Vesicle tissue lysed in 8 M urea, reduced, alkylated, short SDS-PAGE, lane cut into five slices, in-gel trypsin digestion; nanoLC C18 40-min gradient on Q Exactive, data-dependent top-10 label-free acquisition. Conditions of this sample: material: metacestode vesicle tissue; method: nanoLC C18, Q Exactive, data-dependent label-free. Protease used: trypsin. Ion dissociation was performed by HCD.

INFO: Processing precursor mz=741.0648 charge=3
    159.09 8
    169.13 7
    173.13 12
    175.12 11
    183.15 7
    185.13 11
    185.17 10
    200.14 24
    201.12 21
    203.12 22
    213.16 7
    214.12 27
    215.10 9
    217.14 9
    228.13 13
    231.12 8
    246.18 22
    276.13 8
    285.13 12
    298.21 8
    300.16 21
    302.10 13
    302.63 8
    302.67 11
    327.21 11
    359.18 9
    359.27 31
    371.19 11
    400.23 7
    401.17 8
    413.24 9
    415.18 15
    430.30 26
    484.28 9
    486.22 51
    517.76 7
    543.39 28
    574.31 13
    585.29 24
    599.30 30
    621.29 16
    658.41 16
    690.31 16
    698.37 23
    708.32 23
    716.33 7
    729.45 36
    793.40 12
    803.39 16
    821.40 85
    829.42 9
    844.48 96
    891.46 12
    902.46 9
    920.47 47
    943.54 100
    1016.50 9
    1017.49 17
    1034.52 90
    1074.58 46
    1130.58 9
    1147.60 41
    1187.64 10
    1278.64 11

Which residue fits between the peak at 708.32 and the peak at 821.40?
The separation is 113.08, consistent with leucine or isoleucine (L/I) at residue mass 113.08.

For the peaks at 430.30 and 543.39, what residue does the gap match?
Observed 113.09, residue mass 113.08, matched to leucine or isoleucine (L/I).

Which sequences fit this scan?
KTDFESLVNLMVDADLALVK (confidence 99%)

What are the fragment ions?
internal SL-CO at 173.13; internal LA at 185.13; internal LV-CO at 185.17; internal NL-CO at 200.14; internal SL at 201.12; internal MV-CO at 203.12; internal LV at 213.16; internal VN at 214.12; internal VD at 215.10; internal NL at 228.13; internal MV at 231.12; y(2) at 246.18; internal LAL at 298.21; internal ADL at 300.16; internal DAD at 302.10; internal LVN at 327.21; internal NLM at 359.18; y(3) at 359.27; internal ADLA at 371.19; internal VDAD at 401.17; internal DLAL at 413.24; internal DADL at 415.18; y(4) at 430.30; b(9) 2+ at 517.76; y(5) at 543.39; b(5) at 621.29; y(6) at 658.41; b(6)-H2O at 690.31; b(6) at 708.32; y(7) at 729.45; a(7) at 793.40; b(7)-H2O at 803.39; b(7) at 821.40; y(8) at 844.48; b(8)-H2O at 902.46; b(8) at 920.47; y(9) at 943.54; b(9)-H2O at 1016.50; b(9)-NH3 at 1017.49; b(9) at 1034.52; y(10) at 1074.58; b(10)-NH3 at 1130.58; b(10) at 1147.60; b(11) at 1278.64

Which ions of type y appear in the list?
y2, y3, y4, y5, y6, y7, y8, y9 and y10.

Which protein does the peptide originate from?
GDP-mannose 4,6-dehydratase (EmuJ_000690100, A0A068YAZ6), residues 315 to 334.

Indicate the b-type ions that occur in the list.
b5, b6, b7, b8, b9, b10 and b11.